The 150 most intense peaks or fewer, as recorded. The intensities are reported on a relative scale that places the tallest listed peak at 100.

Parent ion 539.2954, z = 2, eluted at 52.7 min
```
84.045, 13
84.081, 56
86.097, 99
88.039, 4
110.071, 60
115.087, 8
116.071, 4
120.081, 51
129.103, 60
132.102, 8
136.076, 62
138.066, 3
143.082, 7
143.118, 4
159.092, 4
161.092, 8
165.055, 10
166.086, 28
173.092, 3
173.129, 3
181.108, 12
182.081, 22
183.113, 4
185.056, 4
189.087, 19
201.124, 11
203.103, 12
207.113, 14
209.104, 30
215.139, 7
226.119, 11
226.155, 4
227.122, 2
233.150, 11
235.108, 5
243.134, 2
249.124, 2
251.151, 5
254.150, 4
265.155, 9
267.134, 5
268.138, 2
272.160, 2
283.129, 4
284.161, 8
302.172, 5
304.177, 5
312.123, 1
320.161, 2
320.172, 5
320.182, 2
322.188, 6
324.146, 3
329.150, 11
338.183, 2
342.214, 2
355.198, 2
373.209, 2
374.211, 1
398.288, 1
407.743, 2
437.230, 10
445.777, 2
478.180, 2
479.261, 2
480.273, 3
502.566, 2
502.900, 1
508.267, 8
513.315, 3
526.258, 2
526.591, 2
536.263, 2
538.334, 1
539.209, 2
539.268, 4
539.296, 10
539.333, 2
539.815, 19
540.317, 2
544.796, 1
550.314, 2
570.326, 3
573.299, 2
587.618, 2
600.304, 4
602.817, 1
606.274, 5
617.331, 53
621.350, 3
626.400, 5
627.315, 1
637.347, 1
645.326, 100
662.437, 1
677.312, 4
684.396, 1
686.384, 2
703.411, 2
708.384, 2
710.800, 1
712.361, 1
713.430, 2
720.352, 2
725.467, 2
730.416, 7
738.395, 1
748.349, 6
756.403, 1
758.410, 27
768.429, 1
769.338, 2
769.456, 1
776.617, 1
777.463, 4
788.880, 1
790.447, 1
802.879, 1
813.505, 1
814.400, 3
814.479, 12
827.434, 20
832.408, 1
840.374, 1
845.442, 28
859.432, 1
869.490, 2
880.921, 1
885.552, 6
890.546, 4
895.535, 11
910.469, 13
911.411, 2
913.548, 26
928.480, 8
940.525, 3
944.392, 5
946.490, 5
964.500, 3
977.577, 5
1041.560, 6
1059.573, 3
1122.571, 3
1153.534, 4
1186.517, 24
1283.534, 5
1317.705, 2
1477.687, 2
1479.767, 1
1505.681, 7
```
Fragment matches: [(86.097, "imm. L/I"), (110.071, "imm. H"), (132.102, "y(1)"), (159.092, "imm. W"), (181.108, "a(2)"), (209.104, "b(2)"), (215.139, "y(2)-H2O"), (233.150, "y(2)"), (302.172, "y(3)-H2O"), (304.177, "b(3)-H2O"), (320.172, "int. HIS-H2O"), (320.182, "y(3)"), (322.188, "b(3)"), (338.183, "int. HIS"), (437.230, "int. IWH"), (480.273, "a(4)"), (508.267, "b(4)"), (539.296, "prec++"), (550.314, "int. IWHI"), (570.326, "y(5)"), (617.331, "a(5)"), (627.315, "b(5)-H2O"), (645.326, "b(5)"), (730.416, "a(6)"), (738.395, "y(6)-H2O"), (756.403, "y(6)"), (758.410, "b(6)"), (827.434, "b(7)-H2O"), (845.442, "b(7)"), (869.490, "y(7)"), (928.480, "b(8)-H2O"), (940.525, "y(8)"), (946.490, "b(8)")]
Sequence: HAIWHISTI
Certainty: 99%
Mass error: -0.4 ppm | Cleavages seen: 8 of 8 | Source protein: GPI-specific phospholipase A2-like PGAP3 (PGAP3, Q96FM1) | Taxon: Homo sapiens | Measured neutral mass: 1076.576 Da
Probable second peptide in the scan: TSIDRLKVF, charge 2, m/z 539.82; its peaks: y(1) 166.086, b(2) 189.087, y(2) 265.155, b(5) 573.299, y(5) 662.437, b(6) 686.384, y(6) 777.463, b(7) 814.479, y(7) 890.546, b(8) 913.548, y(8) 977.577

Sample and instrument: Species listed for the study: Homo sapiens and Human immunodeficiency virus 1. Proteolytic digestion was not part of the sample preparation. The instrument in this experiment was Q Exactive HF.